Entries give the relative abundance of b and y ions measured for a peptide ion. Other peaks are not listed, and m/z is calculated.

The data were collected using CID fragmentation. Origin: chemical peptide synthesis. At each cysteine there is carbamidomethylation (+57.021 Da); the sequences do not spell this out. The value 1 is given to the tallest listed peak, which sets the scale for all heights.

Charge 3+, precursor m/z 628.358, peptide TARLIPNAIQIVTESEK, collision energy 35
276.155: 0.030 <y2>, 326.711: 0.010 <b6++>, 363.187: 0.150 <y3>, 403.219: 0.030 <y7++>, 419.251: 0.560 <b8++>, 442.277: 0.020 <b4>,
467.248: 0.320 <y8++>, 475.793: 1.000 <b9++>, 492.230: 0.250 <y4>, 523.790: 0.190 <y9++>, 539.822: 0.830 <b10++>, 555.361: 0.260 <b5>,
559.309: 0.040 <y10++>, 593.278: 0.420 <y5>, 596.364: 0.700 <b11++>, 616.330: 0.060 <y11++>, 645.898: 0.350 <b12++>, 664.856: 0.270 <y12++>,
692.346: 0.670 <y6>, 696.422: 0.360 <b13++>, 721.398: 0.010 <y13++>, 760.943: 0.160 <b14++>, 766.457: 0.030 <b7>, 777.940: 0.020 <y14++>,
804.459: 0.060 <b15++>, 805.430: 0.480 <y7>, 837.494: 0.410 <b8>, 855.991: 0.020 <y15++>, 868.981: 0.110 <b16++>, 933.489: 0.760 <y8>,
950.578: 0.230 <b9>, 1046.573: 0.040 <y9>, 1078.637: 0.050 <b10>

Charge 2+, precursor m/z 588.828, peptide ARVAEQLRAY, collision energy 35
182.081: 0.062 <y1>, 228.146: 0.188 <b2>, 253.118: 0.146 <y2>, 327.214: 0.042 <b3>, 328.180: 0.042 <b6++>, 384.722: 0.042 <b7++>,
398.251: 0.146 <b4>, 409.219: 0.125 <y3>, 425.725: 0.042 <y7++>, 462.772: 1.000 <b8++>, 475.259: 0.042 <y8++>, 498.291: 0.250 <b9++>,
522.303: 0.250 <y4>, 527.294: 0.646 <b5>, 553.309: 0.104 <y9++>, 650.362: 0.625 <y5>, 655.352: 0.292 <b6>, 768.436: 0.271 <b7>,
779.405: 0.250 <y6>, 850.442: 0.458 <y7>, 949.510: 0.625 <y8>

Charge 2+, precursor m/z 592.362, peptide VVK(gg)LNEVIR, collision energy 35
175.119: 0.030 <y1>, 199.144: 0.030 <b2>, 288.203: 0.060 <y2>, 387.271: 0.070 <y3>, 441.282: 0.260 <b3>, 493.293: 1.000 <y7++>,
516.314: 0.060 <y4>, 542.827: 0.210 <y8++>, 554.366: 0.100 <b4>, 630.357: 0.260 <y5>, 668.409: 0.020 <b5>, 743.441: 0.520 <y6>,
797.452: 0.030 <b6>, 896.520: 0.040 <b7>, 985.579: 0.220 <y7>, 1009.604: 0.080 <b8>

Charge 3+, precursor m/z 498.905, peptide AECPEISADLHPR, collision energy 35
201.087: 0.090 <b2>, 261.661: 0.030 <y4++>, 272.172: 0.030 <y2>, 361.118: 0.150 <b3>, 398.209: 0.020 <y7++>, 409.231: 0.020 <y3>,
454.751: 0.020 <y8++>, 519.272: 0.020 <y9++>, 522.315: 0.010 <y4>, 567.799: 0.480 <y10++>, 647.814: 1.000 <y11++>, 712.335: 0.020 <y12++>,
795.411: 0.010 <y7>

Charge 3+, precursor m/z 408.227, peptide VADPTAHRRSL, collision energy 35
132.102: 0.056 <y1>, 171.113: 0.069 <b2>, 219.134: 0.069 <y2>, 286.140: 0.097 <b3>, 334.701: 0.028 <y5++>, 346.672: 0.056 <b7++>,
370.220: 0.208 <y6++>, 375.235: 0.153 <y3>, 424.722: 0.014 <b8++>, 469.270: 0.403 <y8++>, 502.773: 0.417 <b9++>, 526.783: 1.000 <y9++>,
546.289: 0.306 <b10++>, 555.277: 0.403 <b6>, 562.302: 0.361 <y10++>

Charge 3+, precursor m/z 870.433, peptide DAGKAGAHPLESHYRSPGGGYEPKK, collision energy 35
354.675: 0.020 <b8++>, 372.188: 0.080 <b4>, 443.225: 0.040 <b5>, 571.283: 0.030 <b7>, 669.844: 0.010 <y12++>, 708.342: 0.130 <b8>,
717.842: 0.010 <b14++>, 738.373: 0.020 <y13++>, 778.409: 0.020 <y7>, 781.889: 0.130 <y14++>, 795.892: 0.020 <b15++>, 835.431: 0.010 <y8>,
839.408: 0.020 <b16++>, 846.410: 0.010 <y15++>, 887.935: 0.020 <b17++>, 902.952: 0.020 <y16++>, 932.484: 0.040 <y9>, 951.479: 0.430 <y17++>,
1020.008: 0.290 <y18++>, 1047.522: 0.080 <b11>, 1055.527: 0.100 <y19++>, 1084.038: 0.370 <y20++>, 1119.520: 1.000 <b22++>, 1168.046: 0.010 <b23++>,
1175.617: 0.020 <y11>, 1183.604: 0.010 <y22++>, 1232.094: 0.090 <b24++>

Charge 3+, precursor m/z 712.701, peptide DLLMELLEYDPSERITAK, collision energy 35
229.118: 0.070 <b2>, 342.202: 0.080 <b3>, 451.259: 0.080 <y8++>, 473.243: 0.030 <b4>, 508.772: 0.040 <y9++>, 590.304: 0.090 <y10++>,
602.285: 0.040 <b5>, 654.825: 0.200 <y11++>, 767.909: 0.150 <y13++>, 828.454: 0.050 <b7>, 832.430: 0.370 <y14++>, 897.951: 0.830 <y15++>,
901.510: 0.030 <y8>, 954.493: 1.000 <y16++>, 957.496: 0.040 <b8>, 1120.559: 0.010 <b9>

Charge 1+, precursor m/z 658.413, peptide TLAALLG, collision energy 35
286.176: 0.010 <b3>, 357.213: 0.060 <b4>, 373.245: 0.010 <y4>, 444.282: 0.020 <y5>, 470.297: 0.350 <b5>, 583.381: 1.000 <b6>

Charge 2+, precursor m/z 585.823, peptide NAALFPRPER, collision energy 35
175.119: 0.188 <y1>, 186.087: 0.219 <b2>, 257.124: 0.516 <b3>, 304.162: 0.094 <y2>, 327.688: 0.156 <y5++>, 370.208: 0.172 <b4>,
385.719: 0.062 <b7++>, 401.214: 0.484 <y3>, 434.245: 0.016 <b8++>, 457.764: 0.203 <y7++>, 493.283: 0.281 <y8++>, 498.767: 0.156 <b9++>,
517.277: 0.125 <b5>, 528.801: 0.234 <y9++>, 557.315: 0.266 <y4>, 614.330: 0.031 <b6>, 654.368: 0.781 <y5>, 770.431: 0.328 <b7>,
801.437: 0.281 <y6>, 867.484: 0.047 <b8>, 914.521: 0.188 <y7>, 985.558: 0.062 <y8>, 996.526: 1.000 <b9>

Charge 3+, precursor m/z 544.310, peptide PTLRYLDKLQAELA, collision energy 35
203.139: 0.068 <y2>, 372.724: 0.023 <b6++>, 403.219: 0.011 <y4>, 430.237: 0.034 <b7++>, 468.293: 0.034 <b4>, 494.285: 0.023 <b8++>,
500.787: 0.034 <y9++>, 550.827: 0.023 <b9++>, 614.856: 0.114 <b10++>, 631.356: 0.011 <b5>, 650.375: 0.102 <b11++>, 714.896: 0.932 <b12++>,
716.912: 0.114 <y12++>, 744.440: 0.045 <b6>, 767.435: 0.091 <y13++>, 771.438: 1.000 <b13++>, 772.456: 0.193 <y7>, 859.467: 0.057 <b7>,
887.483: 0.011 <y8>

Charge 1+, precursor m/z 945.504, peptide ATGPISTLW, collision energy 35
440.250: 0.212 <b5>, 506.261: 0.121 <y4>, 527.282: 0.121 <b6>, 628.330: 0.151 <b7>, 716.398: 0.212 <y6>, 741.414: 1.000 <b8>,
773.419: 0.636 <y7>